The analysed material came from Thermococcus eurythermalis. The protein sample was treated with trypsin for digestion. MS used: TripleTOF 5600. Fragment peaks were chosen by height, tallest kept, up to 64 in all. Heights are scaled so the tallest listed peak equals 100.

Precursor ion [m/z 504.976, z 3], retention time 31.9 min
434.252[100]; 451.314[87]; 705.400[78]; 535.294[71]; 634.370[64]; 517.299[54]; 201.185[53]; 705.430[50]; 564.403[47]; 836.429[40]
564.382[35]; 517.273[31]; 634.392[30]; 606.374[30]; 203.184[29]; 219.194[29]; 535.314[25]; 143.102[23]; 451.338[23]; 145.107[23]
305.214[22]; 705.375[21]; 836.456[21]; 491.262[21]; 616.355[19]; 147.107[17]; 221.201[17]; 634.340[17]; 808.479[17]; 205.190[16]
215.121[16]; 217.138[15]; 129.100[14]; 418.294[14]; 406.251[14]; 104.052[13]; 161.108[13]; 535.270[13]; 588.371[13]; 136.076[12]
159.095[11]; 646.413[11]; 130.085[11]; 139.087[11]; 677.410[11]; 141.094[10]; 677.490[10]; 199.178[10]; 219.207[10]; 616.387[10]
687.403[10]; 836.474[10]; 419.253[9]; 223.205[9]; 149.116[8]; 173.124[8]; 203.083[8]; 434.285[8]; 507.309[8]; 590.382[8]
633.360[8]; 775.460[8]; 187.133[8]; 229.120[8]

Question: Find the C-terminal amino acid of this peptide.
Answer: K, that is, lysine.

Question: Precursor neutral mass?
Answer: The value is 1511.906 Da, the product of (m/z − 1.00728) and 3.

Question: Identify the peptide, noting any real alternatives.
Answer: (+304.21)-ETVAMILK(+304.21) [very high]

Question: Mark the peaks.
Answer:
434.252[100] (b1); 451.314[87] (y1); 705.400[78] (b4); 535.294[71] (b2); 634.370[64] (b3); 517.299[54] (b2-H2O); 201.185[53] (none); 705.430[50] (none); 564.403[47] (y2); 836.429[40] (none)
564.382[35] (none); 517.273[31] (none); 634.392[30] (none); 606.374[30] (a3); 203.184[29] (none); 219.194[29] (none); 535.314[25] (none); 143.102[23] (none); 451.338[23] (none); 145.107[23] (none)
305.214[22] (intact tag); 705.375[21] (none); 836.456[21] (b5); 491.262[21] (none); 616.355[19] (b3-H2O); 147.107[17] (none); 221.201[17] (none); 634.340[17] (none); 808.479[17] (none); 205.190[16] (none)
215.121[16] (none); 217.138[15] (none); 129.100[14] (none); 418.294[14] (none); 406.251[14] (a1); 104.052[13] (imm. M); 161.108[13] (none); 535.270[13] (none); 588.371[13] (none); 136.076[12] (none)
159.095[11] (none); 646.413[11] (none); 130.085[11] (none); 139.087[11] (none); 677.410[11] (a4); 141.094[10] (none); 677.490[10] (y3); 199.178[10] (none); 219.207[10] (none); 616.387[10] (none)
687.403[10] (b4-H2O); 836.474[10] (none); 419.253[9] (none); 223.205[9] (none); 149.116[8] (none); 173.124[8] (none); 203.083[8] (internal AM); 434.285[8] (y1-NH3); 507.309[8] (a2); 590.382[8] (none)
633.360[8] (none); 775.460[8] (none); 187.133[8] (none); 229.120[8] (none)